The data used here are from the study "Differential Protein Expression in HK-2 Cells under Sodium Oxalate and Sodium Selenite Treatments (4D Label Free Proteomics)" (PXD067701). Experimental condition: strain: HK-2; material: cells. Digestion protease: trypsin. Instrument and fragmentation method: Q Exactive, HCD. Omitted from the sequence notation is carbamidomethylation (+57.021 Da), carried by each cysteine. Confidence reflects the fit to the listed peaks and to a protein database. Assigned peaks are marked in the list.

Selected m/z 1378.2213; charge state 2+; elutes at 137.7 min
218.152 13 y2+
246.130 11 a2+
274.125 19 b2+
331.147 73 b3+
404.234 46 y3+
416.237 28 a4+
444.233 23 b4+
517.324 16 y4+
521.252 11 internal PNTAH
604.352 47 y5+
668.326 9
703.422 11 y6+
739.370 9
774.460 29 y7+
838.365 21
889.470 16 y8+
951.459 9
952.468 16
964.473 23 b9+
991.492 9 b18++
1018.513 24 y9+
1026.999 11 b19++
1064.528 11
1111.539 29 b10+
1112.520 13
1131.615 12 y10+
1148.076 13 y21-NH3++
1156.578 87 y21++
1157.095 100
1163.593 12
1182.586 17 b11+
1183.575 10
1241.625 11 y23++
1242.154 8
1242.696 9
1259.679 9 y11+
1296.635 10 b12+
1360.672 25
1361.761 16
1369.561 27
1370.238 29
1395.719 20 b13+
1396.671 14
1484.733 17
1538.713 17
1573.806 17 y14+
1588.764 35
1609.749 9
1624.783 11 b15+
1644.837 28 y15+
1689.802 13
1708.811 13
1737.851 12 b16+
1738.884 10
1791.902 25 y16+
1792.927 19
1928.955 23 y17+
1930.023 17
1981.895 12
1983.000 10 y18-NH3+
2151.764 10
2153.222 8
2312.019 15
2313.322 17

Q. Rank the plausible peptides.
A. CLGIPNTAHFANVTQIEDAVSLWAK, 99%

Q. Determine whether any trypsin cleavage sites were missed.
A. The peptide contains none.

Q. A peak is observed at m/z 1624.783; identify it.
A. m/z 1624.783 is due to b15+, that is, the first 15 residues (CLGIPNTAHFANVTQ), charge 1+.

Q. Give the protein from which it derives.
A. Splicing factor 3A subunit 3 (SF3A3, Q12874), residues 437 to 461.

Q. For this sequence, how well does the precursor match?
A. The error is +17.5 ppm, given a calculated m/z of 1378.1972.